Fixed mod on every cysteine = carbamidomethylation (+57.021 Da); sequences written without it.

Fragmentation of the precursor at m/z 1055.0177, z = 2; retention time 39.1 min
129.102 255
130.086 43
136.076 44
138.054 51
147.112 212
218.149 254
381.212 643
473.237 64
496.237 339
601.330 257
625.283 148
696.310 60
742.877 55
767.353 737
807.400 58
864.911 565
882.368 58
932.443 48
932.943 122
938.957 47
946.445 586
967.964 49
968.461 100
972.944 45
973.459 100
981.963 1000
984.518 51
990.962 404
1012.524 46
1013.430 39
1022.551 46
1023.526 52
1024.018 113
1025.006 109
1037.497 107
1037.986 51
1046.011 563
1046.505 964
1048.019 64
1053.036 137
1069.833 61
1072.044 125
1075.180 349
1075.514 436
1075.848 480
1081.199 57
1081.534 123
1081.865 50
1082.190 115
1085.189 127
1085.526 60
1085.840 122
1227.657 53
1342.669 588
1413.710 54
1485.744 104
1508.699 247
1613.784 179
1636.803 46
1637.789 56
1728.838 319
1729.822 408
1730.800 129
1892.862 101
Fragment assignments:
* 981.963 = b17(2+)
* 1046.505 = prec-NH3(2+)
* 767.353 = y7
* 381.212 = y3
* 1342.669 = b11
* 946.445 = b16(2+)
* 864.911 = b15(2+)
* 1046.011 = prec-H2O(2+)
* 990.962 = y17(2+)
* 496.237 = y4
* 1728.838 = b15
* 601.330 = b5
* 129.102 = y1-H2O
* 218.149 = y2
* 1508.699 = y13
* 147.112 = y1
* 1613.784 = b14
* 625.283 = y5
* 973.459 = b17-NH3(2+)
* 473.237 = b4
* 696.310 = y6
* 882.368 = y8
* 807.400 = b14(2+)
* 742.877 = b13(2+)
* 1413.710 = b12
* 1227.657 = b10
* 1636.803 = y14
* 972.944 = b17-H2O(2+)
* 136.076 = immonium Y
* 130.086 = y1-NH3
* 1013.430 = y9
Proposed sequence: KSQEKPREIMDAAEDYAK - high
Modifications: none
Elemental formula: C89H145N25O32S
Calculated mass: 2108.0208 Da
Mass error: +0.0 ppm
Bonds covered: 12 of 17
Neutral mass: 2108.021 Da
Order not shown by the fragments: S2-E4, P6-I9

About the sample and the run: Taxon: Homo sapiens. Conditions of this sample: extract: whole proteome; method: triplex SILAC (light/medium/heavy), basic reversed-phase fractionation, Q Exactive; silac mix: light lenalidomide 1 uM, medium lenalidomide 10 uM, heavy DMSO; fraction: 15. Enzyme: trypsin. For these spectra the fragmentation method was HCD.